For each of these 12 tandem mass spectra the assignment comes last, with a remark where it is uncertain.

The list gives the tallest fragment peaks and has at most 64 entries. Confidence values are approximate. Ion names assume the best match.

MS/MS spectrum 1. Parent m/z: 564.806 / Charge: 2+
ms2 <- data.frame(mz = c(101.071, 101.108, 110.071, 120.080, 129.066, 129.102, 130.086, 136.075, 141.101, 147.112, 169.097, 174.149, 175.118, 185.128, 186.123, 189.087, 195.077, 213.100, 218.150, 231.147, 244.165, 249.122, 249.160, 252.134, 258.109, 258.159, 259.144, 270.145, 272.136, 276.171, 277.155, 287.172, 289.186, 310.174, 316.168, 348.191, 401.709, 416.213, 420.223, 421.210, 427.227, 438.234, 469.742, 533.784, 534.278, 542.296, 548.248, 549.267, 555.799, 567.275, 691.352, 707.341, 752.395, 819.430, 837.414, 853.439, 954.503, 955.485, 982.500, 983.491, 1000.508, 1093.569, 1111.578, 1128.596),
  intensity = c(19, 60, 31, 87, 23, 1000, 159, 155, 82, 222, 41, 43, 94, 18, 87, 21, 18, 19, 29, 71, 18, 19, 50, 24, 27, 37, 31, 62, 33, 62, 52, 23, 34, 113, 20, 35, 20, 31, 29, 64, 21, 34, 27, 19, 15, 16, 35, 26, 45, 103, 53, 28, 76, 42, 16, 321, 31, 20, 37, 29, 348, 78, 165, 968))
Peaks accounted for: 147.112 is y_1 | 310.174 is y_2 | 438.234 is y_3 | 567.275 is y_4 | 752.395 is y_5 | 853.439 is y_6 | 427.227 is y_6++ | 1000.508 is y_7 | 276.171 is b_2 | 819.430 is b_6 | 982.500 is b_7 | 129.102 is y_1-H2O | 130.086 is y_1-NH3 | 420.223 is y_3-H2O | 421.210 is y_3-NH3 | 549.267 is y_4-H2O | 983.491 is y_7-NH3 | 258.159 is b_2-H2O | 259.144 is b_2-NH3 | 401.709 is b_6-NH3++ | 101.108 is a_1 | 954.503 is a_7 | 555.799 is prec-H2O++ | 1128.596 is prec | 416.213 is int TK(+57.02)E | 101.071 is immonium Q | 120.080 is immonium F | 136.075 is immonium Y
Call: KFTK(+57.02)EQYK (prob. 75%)

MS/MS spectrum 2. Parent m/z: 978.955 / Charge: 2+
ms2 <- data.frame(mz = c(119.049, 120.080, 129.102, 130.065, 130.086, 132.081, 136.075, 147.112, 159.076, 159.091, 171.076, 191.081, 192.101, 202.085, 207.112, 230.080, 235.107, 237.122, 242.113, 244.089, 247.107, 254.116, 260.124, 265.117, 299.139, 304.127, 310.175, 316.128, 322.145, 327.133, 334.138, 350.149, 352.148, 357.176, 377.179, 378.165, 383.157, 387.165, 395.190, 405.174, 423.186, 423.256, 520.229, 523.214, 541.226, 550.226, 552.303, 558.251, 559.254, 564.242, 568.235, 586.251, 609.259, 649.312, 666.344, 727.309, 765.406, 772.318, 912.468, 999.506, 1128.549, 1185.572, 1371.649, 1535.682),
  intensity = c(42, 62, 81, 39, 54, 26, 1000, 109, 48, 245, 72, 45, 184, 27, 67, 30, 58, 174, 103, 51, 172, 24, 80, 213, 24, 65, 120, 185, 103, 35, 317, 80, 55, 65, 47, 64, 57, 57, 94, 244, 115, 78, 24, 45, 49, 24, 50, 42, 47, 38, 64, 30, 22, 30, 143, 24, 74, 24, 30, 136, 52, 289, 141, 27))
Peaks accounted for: 147.112 is y_1 | 310.175 is y_2 | 423.256 is y_3 | 666.344 is y_5 | 765.406 is y_6 | 912.468 is y_7 | 999.506 is y_8 | 1128.549 is y_9 | 1185.572 is y_10 | 1371.649 is y_11 | 265.117 is b_2 | 352.148 is b_3 | 423.186 is b_4 | 586.251 is b_5 | 772.318 is b_6 | 129.102 is y_1-H2O | 130.086 is y_1-NH3 | 649.312 is y_5-NH3 | 247.107 is b_2-H2O | 334.138 is b_3-H2O | 405.174 is b_4-H2O | 568.235 is b_5-H2O | 237.122 is a_2 | 395.190 is a_4 | 558.251 is a_5 | 159.076 is int SA | 207.112 is int AY-CO | 235.107 is int AY | 242.113 is int TSA-H2O | 244.089 is int GE(+57.02) | 260.124 is int TSA | 350.149 is int YW | 357.176 is int GE(+57.02)L | 120.080 is immonium F | 136.075 is immonium Y | 159.091 is immonium W
Call: YTSAYWGESFVGE(+57.02)LYK (prob. 65%)

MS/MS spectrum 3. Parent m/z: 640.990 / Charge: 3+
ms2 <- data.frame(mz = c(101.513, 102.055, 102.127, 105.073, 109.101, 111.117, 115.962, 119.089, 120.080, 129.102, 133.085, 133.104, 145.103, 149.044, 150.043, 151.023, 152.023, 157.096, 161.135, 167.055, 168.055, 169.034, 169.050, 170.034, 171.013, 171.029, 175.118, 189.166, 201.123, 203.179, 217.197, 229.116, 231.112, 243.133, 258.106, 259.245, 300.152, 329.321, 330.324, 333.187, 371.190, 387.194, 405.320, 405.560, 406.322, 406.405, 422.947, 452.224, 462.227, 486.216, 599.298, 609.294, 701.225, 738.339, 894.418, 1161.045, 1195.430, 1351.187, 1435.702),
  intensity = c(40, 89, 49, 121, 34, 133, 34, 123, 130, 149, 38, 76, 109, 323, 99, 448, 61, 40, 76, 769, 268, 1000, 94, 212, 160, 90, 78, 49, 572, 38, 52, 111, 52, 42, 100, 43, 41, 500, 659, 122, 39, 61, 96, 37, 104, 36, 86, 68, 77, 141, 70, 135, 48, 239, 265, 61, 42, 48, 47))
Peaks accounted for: none
Call: no peptide assigned

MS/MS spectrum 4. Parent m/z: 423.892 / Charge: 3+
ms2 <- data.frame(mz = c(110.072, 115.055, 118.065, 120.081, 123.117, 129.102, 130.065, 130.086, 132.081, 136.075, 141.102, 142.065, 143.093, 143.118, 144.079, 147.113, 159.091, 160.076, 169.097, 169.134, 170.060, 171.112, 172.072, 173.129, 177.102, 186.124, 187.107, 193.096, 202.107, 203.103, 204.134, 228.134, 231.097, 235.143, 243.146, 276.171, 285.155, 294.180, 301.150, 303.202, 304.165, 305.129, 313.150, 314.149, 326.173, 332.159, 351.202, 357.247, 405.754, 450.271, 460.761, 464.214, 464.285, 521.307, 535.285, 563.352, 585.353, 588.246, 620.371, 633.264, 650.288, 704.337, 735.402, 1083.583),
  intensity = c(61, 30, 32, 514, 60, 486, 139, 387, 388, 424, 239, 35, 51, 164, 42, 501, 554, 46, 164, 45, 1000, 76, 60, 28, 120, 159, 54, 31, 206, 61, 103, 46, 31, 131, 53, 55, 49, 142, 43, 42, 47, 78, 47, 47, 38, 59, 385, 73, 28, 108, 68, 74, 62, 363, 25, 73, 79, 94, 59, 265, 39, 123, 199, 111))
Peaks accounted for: 147.113 is y_1 | 294.180 is y_2 | 351.202 is y_3 | 464.285 is y_4 | 521.307 is y_5 | 620.371 is y_6 | 735.402 is y_7 | 460.761 is y_8++ | 1083.583 is y_9 | 650.288 is b_4 | 129.102 is y_1-H2O | 130.086 is y_1-NH3 | 276.171 is y_2-H2O | 633.264 is b_4-NH3 | 143.118 is int GL-CO | 171.112 is int GL | 228.134 is int GLG | 301.150 is int K(+57.02)D | 464.214 is int YK(+57.02)D | 120.081 is immonium F | 136.075 is immonium Y | 159.091 is immonium W
Call: WYK(+57.02)DVGLGFK (prob. 75%)

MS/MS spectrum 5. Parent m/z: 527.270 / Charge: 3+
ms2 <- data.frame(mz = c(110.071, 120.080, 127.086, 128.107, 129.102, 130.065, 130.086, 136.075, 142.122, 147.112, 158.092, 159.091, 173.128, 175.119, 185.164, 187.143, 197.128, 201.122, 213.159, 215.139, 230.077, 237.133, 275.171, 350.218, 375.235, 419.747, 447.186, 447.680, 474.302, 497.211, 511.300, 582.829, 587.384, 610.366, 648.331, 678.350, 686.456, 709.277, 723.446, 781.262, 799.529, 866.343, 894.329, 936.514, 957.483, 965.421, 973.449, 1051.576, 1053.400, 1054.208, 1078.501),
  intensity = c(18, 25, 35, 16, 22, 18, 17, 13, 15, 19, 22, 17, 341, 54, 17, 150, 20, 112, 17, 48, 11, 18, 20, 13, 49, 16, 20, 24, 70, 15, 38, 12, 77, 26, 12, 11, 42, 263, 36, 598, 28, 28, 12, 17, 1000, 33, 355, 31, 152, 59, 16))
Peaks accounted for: 175.119 is y_1 | 375.235 is y_3 | 474.302 is y_4 | 587.384 is y_5 | 686.456 is y_6 | 799.529 is y_7 | 781.262 is b_7 | 158.092 is y_1-NH3 | 159.091 is immonium W
Call: VWMGPGDIVLVSLR, carrying a calcium ion in place of two protons (+37.947 Da) at an undetermined site (prob. 40%)

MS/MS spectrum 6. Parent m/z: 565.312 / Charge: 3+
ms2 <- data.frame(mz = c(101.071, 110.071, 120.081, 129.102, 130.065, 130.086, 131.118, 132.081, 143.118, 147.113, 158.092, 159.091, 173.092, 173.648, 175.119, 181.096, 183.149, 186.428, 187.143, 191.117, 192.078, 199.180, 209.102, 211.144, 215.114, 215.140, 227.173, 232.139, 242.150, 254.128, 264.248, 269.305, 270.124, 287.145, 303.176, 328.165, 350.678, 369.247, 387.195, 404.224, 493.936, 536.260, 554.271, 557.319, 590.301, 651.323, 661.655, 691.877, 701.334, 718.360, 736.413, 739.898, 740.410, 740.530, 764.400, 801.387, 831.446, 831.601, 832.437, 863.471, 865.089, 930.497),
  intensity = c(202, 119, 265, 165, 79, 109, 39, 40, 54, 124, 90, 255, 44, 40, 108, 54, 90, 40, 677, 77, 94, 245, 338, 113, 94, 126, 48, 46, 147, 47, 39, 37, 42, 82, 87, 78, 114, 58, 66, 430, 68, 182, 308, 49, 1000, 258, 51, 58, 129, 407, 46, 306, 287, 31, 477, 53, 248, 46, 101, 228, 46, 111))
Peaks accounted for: none
Call: no reliable match

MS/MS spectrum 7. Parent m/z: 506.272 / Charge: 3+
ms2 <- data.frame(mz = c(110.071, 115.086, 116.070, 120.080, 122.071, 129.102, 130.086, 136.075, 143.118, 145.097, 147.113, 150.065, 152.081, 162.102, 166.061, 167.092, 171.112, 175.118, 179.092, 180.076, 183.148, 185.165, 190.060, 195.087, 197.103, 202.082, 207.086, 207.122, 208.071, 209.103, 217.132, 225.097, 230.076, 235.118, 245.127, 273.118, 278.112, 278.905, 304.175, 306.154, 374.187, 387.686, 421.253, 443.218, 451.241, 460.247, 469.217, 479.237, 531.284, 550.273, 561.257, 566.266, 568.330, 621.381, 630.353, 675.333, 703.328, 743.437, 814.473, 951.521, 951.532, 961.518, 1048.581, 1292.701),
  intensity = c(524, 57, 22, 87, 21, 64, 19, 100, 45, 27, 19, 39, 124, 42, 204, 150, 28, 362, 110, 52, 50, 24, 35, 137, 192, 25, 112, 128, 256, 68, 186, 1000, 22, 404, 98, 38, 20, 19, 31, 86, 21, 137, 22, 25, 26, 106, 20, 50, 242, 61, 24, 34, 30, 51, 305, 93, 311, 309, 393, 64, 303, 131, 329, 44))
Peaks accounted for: none
Call: unknown

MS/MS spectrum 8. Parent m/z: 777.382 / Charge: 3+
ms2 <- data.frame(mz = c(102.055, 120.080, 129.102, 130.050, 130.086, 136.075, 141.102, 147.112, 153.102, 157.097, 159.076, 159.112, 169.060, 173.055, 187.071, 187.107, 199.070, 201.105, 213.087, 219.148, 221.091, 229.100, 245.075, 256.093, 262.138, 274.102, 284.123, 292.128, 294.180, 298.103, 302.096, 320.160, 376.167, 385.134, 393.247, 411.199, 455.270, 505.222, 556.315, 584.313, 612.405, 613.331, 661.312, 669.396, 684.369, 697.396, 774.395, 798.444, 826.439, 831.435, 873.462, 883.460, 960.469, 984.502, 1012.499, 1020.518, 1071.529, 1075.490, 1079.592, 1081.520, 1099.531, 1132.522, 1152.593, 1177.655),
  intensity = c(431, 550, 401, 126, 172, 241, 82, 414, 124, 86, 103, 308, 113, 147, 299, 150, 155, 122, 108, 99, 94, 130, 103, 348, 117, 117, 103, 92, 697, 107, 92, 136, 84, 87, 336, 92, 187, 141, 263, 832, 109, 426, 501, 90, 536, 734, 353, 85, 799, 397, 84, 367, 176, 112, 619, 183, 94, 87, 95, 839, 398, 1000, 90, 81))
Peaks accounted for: 147.112 is y_1 | 294.180 is y_2 | 393.247 is y_3 | 556.315 is y_4 | 613.331 is y_5 | 684.369 is y_6 | 831.435 is y_7 | 960.469 is y_8 | 1075.490 is y_9 | 1132.522 is y_10 | 455.270 is b_4 | 584.313 is b_5 | 129.102 is y_1-H2O | 130.086 is y_1-NH3 | 292.128 is int AGY | 302.096 is int EGD | 320.160 is int GYV | 102.055 is immonium E | 120.080 is immonium F | 136.075 is immonium Y
Call: RIGQEVEGDLVGDEFAGYVFK picked at isotope +2 (prob. 90%)
Modifications: none | Elemental formula: C105H158N26O34

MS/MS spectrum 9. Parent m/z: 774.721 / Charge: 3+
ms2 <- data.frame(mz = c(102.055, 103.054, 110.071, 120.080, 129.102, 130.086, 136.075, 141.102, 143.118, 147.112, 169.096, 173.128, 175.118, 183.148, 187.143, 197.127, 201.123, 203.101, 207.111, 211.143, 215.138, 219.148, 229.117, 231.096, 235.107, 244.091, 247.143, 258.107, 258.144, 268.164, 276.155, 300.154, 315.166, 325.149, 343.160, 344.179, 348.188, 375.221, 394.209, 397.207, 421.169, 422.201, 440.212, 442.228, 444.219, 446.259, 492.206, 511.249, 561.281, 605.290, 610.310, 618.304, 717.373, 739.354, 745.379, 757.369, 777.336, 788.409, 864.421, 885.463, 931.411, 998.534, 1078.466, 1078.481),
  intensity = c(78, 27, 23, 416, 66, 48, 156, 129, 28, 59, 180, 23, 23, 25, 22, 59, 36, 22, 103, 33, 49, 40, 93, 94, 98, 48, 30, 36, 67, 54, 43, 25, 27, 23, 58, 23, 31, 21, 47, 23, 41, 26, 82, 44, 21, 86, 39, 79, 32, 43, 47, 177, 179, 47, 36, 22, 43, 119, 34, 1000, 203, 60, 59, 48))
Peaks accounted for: 147.112 is y_1 | 788.409 is y_8 | 885.463 is y_9 | 235.107 is b_2 | 421.169 is b_4 | 492.206 is b_5 | 605.290 is b_6 | 777.336 is b_8 | 129.102 is y_1-H2O | 130.086 is y_1-NH3 | 931.411 is b_10-H2O | 1078.481 is b_11-H2O | 207.111 is a_2 | 183.148 is int LP-CO | 201.123 is int VE-CO | 211.143 is int LP | 219.148 is int FV-CO | 229.117 is int VE | 244.091 is int GDA | 247.143 is int FV | 258.107 is int AAD | 300.154 is int DAL | 348.188 is int TFV | 102.055 is immonium E | 120.080 is immonium F | 136.075 is immonium Y
Call: YAADALGDATFVELPEVGD(+14.02)AVGK (prob. 25%); else YAADALGDATFVELPE(+14.02)VGDAVGK (prob. 15%)

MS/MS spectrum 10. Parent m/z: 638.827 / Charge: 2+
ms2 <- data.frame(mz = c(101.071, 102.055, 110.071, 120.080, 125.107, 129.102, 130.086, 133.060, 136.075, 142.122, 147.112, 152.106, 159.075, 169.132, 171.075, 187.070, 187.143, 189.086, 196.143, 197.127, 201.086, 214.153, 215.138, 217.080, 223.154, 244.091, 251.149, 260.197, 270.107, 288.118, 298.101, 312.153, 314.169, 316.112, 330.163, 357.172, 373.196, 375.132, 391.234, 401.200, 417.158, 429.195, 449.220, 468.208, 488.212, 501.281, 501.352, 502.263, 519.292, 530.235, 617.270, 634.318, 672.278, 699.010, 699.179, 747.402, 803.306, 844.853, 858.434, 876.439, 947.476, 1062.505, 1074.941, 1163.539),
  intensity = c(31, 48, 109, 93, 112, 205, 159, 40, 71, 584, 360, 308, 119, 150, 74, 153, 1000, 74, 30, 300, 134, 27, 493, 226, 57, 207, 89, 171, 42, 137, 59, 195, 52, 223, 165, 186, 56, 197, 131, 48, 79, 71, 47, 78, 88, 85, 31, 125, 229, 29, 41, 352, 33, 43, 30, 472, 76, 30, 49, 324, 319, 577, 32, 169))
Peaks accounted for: none
Call: unidentified

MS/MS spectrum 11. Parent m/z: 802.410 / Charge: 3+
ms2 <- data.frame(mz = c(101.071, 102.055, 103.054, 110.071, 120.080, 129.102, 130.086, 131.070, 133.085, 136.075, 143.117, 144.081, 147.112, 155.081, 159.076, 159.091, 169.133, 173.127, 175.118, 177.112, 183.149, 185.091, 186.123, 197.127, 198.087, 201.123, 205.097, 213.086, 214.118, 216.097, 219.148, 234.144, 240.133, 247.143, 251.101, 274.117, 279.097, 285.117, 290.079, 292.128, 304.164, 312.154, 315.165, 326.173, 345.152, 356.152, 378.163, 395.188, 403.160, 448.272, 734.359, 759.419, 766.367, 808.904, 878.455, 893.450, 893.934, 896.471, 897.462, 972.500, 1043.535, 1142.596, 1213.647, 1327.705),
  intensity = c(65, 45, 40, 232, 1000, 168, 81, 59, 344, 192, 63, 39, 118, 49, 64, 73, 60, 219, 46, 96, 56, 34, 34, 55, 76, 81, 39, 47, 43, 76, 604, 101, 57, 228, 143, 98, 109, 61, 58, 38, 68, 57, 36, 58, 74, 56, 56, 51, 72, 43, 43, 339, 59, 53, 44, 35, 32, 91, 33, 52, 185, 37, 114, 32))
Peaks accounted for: none
Call: unknown

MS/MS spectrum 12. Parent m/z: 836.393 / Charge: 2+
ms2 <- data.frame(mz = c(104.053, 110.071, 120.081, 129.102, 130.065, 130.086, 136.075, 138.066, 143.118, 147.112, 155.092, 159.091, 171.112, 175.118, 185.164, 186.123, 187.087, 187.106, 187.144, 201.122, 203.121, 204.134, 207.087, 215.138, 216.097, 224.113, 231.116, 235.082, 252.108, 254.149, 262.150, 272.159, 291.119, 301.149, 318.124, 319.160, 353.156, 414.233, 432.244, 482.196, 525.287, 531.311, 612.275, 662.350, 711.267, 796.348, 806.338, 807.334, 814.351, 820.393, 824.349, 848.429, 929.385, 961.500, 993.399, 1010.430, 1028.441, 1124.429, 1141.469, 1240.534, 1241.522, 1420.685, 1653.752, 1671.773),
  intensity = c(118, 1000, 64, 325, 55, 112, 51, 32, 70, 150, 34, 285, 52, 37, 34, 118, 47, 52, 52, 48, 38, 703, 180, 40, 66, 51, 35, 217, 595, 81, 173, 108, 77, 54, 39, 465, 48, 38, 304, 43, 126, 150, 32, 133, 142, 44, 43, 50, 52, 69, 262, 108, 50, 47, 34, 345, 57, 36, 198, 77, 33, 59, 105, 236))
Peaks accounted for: 147.112 is y_1 | 204.134 is y_2 | 319.160 is y_3 | 432.244 is y_4 | 531.311 is y_5 | 662.350 is y_6 | 848.429 is y_7 | 1420.685 is y_12 | 252.108 is b_2 | 353.156 is b_3 | 711.267 is b_6 | 824.349 is b_7 | 1010.430 is b_8 | 1141.469 is b_9 | 1240.534 is b_10 | 129.102 is y_1-H2O | 130.086 is y_1-NH3 | 186.123 is y_2-H2O | 187.106 is y_2-NH3 | 301.149 is y_3-H2O | 414.233 is y_4-H2O | 235.082 is b_2-NH3 | 806.338 is b_7-H2O | 993.399 is b_8-NH3 | 224.113 is a_2 | 1671.773 is prec | 203.121 is int MV-CO | 216.097 is int NT | 231.116 is int MV | 318.124 is int WM | 104.053 is immonium M | 110.071 is immonium H | 159.091 is immonium W
Call: HNTAD(+57.02)DLWMVIDGK (prob. 35%); else HNTADD(+57.02)LWMVIDGK (prob. 35%)

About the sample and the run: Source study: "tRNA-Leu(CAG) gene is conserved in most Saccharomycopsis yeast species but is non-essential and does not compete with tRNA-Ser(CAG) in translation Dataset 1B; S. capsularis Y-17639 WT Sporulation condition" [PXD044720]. In terms of species, the sample is from Saccharomycopsis capsularis. Cells from YM agar (25 °C, 24 days) lysed and digested with LysC/trypsin using Preomics iST kit, with or without iST fractionation; C18 nanoLC, 60 or 180 min gradient, Q Exactive DDA top-12 HCD. The enzyme used for digestion was trypsin. The data come from Q Exactive. Fragment peaks have been charge-reduced to 1+ wherever their charge could be determined.